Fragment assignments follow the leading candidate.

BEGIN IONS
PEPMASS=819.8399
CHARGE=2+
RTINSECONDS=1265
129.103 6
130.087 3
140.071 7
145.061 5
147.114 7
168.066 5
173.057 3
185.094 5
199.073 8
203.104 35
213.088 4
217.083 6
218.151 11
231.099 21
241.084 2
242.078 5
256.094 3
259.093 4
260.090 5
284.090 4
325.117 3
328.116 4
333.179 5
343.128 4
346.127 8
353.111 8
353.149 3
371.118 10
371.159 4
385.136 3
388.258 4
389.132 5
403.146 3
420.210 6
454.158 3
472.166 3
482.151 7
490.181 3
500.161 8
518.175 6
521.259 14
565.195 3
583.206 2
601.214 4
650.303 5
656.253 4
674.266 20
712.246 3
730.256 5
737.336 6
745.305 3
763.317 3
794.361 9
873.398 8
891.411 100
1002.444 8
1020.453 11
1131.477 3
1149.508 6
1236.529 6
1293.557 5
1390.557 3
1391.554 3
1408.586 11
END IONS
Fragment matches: 129.10 (y1-H2O) | 130.09 (y1-NH3) | 145.06 (int(GS)) | 147.11 (y1) | 173.06 (int(DG)) | 199.07 (int(SE-H2O)) | 203.10 (a2) | 213.09 (b2-H2O) | 217.08 (int(SE)) | 218.15 (y2) | 231.10 (b2) | 241.08 (int(EE-H2O)) | 242.08 (int(DGS-H2O)) | 259.09 (int(EE)) | 260.09 (int(DGS)) | 328.12 (b3-H2O) | 333.18 (y3) | 346.13 (b3) | 371.16 (int(EPGS)) | 385.14 (b4-H2O) | 389.13 (int(EDGS)) | 403.15 (b4) | 420.21 (y4) | 472.17 (b5-H2O) | 490.18 (b5) | 521.26 (y5) | 601.21 (b6-H2O) | 650.30 (y6) | 730.26 (b7-H2O) | 737.34 (y7) | 794.36 (y8) | 873.40 (y9-H2O) | 891.41 (y9) | 1002.44 (y10-H2O) | 1020.45 (y10) | 1131.48 (y11-H2O) | 1149.51 (y11) | 1236.53 (y12) | 1293.56 (y13) | 1390.56 (y14-H2O) | 1391.55 (y14-NH3) | 1408.59 (y14)
Candidates, best first: {"TEDGSEEPGSETSDAK": 0.99}
Error: +6.8 ppm; Explained intensity: 76%; Bonds covered: 14 of 15; Source protein: Microtubule-associated protein tau (MAPT, P10636); Species: Homo sapiens

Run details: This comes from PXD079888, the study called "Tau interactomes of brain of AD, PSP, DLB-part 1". Source organism: Homo sapiens. Recorded for this sample: material: postmortem brain; clinical group: progressive supranuclear palsy; treatment: pull-down with T18 anti-misfolded tau antibody. Proteins were subjected to digestion with trypsin. MS2 spectra: HCD, acquired on Q Exactive.